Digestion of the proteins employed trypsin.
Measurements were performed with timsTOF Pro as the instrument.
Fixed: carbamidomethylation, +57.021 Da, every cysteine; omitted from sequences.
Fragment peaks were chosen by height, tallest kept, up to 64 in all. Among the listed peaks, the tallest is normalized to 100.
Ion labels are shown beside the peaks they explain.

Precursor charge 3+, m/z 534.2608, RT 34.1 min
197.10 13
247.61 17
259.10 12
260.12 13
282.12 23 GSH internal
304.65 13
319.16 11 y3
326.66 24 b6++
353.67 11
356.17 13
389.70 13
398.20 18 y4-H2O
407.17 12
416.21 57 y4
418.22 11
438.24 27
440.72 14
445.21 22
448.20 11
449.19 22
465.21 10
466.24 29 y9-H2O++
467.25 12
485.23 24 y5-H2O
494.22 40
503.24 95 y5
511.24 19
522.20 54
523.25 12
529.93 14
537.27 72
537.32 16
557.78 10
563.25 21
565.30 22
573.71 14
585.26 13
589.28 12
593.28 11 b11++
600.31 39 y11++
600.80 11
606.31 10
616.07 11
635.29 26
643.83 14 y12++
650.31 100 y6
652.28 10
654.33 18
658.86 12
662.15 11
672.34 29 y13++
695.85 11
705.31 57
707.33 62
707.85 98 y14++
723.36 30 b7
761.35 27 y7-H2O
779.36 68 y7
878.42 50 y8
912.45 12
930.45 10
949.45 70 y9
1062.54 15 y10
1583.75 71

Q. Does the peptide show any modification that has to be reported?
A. No.

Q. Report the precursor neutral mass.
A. Taking the proton mass 1.00728 off the m/z and then multiplying by 3 gives 1599.761 Da.

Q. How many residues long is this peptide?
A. 15 residues.

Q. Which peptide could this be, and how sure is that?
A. WAGSHIAVEFSPDGK, 99%

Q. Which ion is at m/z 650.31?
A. m/z 650.31 is identified as y6, representing the last 6 residues (FSPDGK), charge 1+.

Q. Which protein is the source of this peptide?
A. Vegetatible incompatibility protein HET-E-1 (CCNA_00326, A0A0H3C517), residues 172 to 186.

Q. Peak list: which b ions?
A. b6, b7 and b11.